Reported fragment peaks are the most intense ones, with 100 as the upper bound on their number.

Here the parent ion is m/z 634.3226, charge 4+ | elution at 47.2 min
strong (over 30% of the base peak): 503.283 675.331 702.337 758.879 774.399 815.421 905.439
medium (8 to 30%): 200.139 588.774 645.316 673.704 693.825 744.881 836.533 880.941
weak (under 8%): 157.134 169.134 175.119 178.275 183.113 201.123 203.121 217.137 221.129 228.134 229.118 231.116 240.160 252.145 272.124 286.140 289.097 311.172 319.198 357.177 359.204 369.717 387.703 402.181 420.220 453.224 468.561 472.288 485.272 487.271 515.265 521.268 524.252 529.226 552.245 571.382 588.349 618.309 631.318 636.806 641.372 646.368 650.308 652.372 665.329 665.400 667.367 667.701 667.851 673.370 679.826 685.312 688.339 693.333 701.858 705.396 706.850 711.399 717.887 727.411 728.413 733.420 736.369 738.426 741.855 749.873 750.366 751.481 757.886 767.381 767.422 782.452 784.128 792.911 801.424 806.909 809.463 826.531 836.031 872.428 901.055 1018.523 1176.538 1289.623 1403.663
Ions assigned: [(319.198, "y_3 +TAK"), (503.283, "y_5 +PS"), (252.145, "y_5^2"), (618.309, "y_6 +D"), (675.331, "y_7 +G"), (774.399, "y_8 +V"), (387.703, "y_8^2"), (905.439, "y_9 +M"), (453.224, "y_9^2"), (1018.523, "y_10 +L"), (228.134, "b_2 +NL"), (357.177, "b_3 +E"), (1176.538, "b_11"), (588.774, "b_11^2"), (1289.623, "b_12 +I"), (645.316, "b_12^2"), (1403.663, "b_13 +N"), (702.337, "b_13^2"), (468.561, "b_13^3"), (758.879, "b_14^2 +I"), (815.421, "b_15^2 +L"), (880.941, "b_16^2 +M"), (201.123, "y_2-NH3"), (485.272, "y_5-H2O"), (636.806, "b_12-NH3^2"), (693.333, "b_13-H2O^2"), (693.825, "b_13-NH3^2"), (749.873, "b_14-H2O^2"), (750.366, "b_14-NH3^2"), (806.909, "b_15-NH3^2"), (872.428, "b_16-NH3^2"), (200.139, "a_2"), (203.121, "internal MV-CO"), (229.118, "internal DI"), (231.116, "internal MV"), (272.124, "internal VGD"), (286.140, "internal GDI")]
Possible peptides:
1. NLEN(-nh3)GSHLRGDINILMVGDPSTAK (65%)
Observed mass: 2533.261 Da

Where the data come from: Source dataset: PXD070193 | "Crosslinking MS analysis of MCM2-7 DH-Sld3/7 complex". The analysed material came from Saccharomyces cerevisiae. Sample conditions: run type: fraction series; material: purified MCM2-7 double hexamer-Sld3/Sld7 protein complex; treatment: BS3 crosslinking; dose: 5 mM BS3; extract: tryptic peptides, size exclusion enriched crosslinked peptides; fraction: SEC fraction 8. Proteins were proteolysed with trypsin. The instrument in this experiment was Orbitrap Fusion Lumos.